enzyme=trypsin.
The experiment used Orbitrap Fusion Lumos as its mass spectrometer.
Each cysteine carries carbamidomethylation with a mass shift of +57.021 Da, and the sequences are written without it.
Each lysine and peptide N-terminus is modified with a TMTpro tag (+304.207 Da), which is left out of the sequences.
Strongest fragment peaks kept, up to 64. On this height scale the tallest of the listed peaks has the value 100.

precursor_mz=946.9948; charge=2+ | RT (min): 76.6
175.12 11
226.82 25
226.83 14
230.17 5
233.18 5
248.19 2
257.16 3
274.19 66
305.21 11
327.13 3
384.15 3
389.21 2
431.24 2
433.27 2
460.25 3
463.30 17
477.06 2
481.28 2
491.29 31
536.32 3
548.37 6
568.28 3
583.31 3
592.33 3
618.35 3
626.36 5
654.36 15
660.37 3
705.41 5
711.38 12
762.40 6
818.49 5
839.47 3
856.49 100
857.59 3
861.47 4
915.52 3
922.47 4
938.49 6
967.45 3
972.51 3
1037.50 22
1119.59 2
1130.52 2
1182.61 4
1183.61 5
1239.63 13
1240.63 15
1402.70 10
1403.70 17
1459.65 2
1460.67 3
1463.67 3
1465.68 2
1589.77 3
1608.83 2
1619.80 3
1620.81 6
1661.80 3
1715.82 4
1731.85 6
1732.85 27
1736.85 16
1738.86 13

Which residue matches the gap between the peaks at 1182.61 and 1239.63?
The step is 57.02; glycine (G) has residue mass 57.02 and matches it.

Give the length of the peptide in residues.
Length: 14 residues.

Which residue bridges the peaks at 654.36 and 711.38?
The peaks are 57.02 apart, matching glycine (G) with residue mass 57.02.

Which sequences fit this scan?
WYGPNDPVSLADVR 99%

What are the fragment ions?
m/z 175.12: y1
m/z 274.19: y2
m/z 389.21: y3
m/z 460.25: y4
m/z 660.37: y6
m/z 856.49: y8
m/z 1182.61: y11
m/z 1239.63: y12
m/z 1402.70: y13
m/z 491.29: b1
m/z 654.36: b2
m/z 711.38: b3
m/z 922.47: b5
m/z 1037.50: b6
m/z 1619.80: b12
m/z 257.16: y2-NH3
m/z 839.47: y8-NH3
m/z 463.30: a1
m/z 626.36: a2
m/z 327.13: internal PND
m/z 384.15: internal GPND
m/z 583.31: internal PVSLAD
m/z 305.21: tag ion
m/z 1183.61: y11 isotope
m/z 1240.63: y12 isotope
Probably co-isolated: QNASGVVTGLTIDTGNNQQVLFTR (3+), giving y4 536.32, b3 618.35, b5 762.40, b6 861.47, y9 1119.59